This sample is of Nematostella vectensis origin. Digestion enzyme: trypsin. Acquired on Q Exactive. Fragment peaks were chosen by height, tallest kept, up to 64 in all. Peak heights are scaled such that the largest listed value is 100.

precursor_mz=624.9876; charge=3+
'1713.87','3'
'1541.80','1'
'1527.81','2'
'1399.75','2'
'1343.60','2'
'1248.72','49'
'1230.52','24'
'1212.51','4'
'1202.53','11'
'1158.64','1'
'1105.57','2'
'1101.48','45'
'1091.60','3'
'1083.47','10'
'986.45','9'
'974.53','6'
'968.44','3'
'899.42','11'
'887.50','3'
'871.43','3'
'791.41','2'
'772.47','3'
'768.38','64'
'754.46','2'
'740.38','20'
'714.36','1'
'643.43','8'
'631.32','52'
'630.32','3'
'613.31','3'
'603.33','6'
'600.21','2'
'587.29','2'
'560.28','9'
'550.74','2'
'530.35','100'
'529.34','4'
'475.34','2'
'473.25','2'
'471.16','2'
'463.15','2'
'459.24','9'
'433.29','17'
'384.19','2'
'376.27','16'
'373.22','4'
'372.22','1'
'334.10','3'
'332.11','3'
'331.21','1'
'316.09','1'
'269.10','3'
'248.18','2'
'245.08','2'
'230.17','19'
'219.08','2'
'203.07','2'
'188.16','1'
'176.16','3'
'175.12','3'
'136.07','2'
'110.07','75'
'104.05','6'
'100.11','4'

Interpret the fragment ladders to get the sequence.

A neutral mass of 1871.941 Da follows from the precursor at m/z 624.9876 with charge 3+.

Take water plus a proton (19.018) as the start and read the y series from the C-terminus:
y1 376.27: +357.25 = K(+229.16)
y2 433.29: +57.02 = G
y3 530.35: +97.06 = P
y4 643.43: +113.08 = L/I
y5 772.47: +129.04 = E
y6 887.50: +115.03 = D
y7 974.53: +87.03 = S
y8 1105.57: +131.04 = M
Delta mass, final y ion to intact peptide (MH+): 767.38 = an unread stretch

Starting from a proton (1.007), the b series reads from the N-terminus:
b2 459.24: +458.23 = perhaps D + N, after taking off the terminal +229.16 (order unknown)
b3 560.28: +101.04 = T
b4 631.32: +71.04 = A
b5 768.38: +137.06 = H
b6 899.42: +131.04 = M
b7 986.45: +87.03 = S
b8 1101.48: +115.03 = D
b9 1230.52: +129.04 = E
b10 1343.60: +113.08 = L/I
(MH+ - H2O) less the final b ion: 511.34 = an unread stretch

Together the steps give (458.23 Da)TAHMSDELPGK[+229.1629], with each open stretch written as its mass. L is written for L/I.

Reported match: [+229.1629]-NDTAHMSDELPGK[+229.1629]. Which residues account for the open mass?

[+229.1629]-ND accounts for the 458.23 gap (calc. 458.233).
Peptide mass: 1871.945 Da (calculated).

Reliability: 0.99
Annotation: Imm-M 104.05, Imm-H 110.07, internal-SD 203.07, internal-MS 219.08, cleaved tag 230.17, internal-DE 245.08, internal-HM 269.10, internal-MSD-H2O 316.09, internal-SDE 332.11, internal-MSD 334.10, y1+ 376.27, y2+ 433.29, b2+ 459.24, internal-MSDE 463.15, internal-HMSD 471.16, y3+ 530.35, b3+ 560.28, a4+ 603.33, b4-H2O+ 613.31, b4+ 631.32, y4+ 643.43, a5+ 740.38, y5-H2O+ 754.46, b5+ 768.38, y5+ 772.47, a6+ 871.43, y6+ 887.50, b6+ 899.42, b7-H2O+ 968.44, y7+ 974.53, b7+ 986.45, b8-H2O+ 1083.47, b8+ 1101.48, y8+ 1105.57, a9+ 1202.53, b9-H2O+ 1212.51, b9+ 1230.52, b10+ 1343.60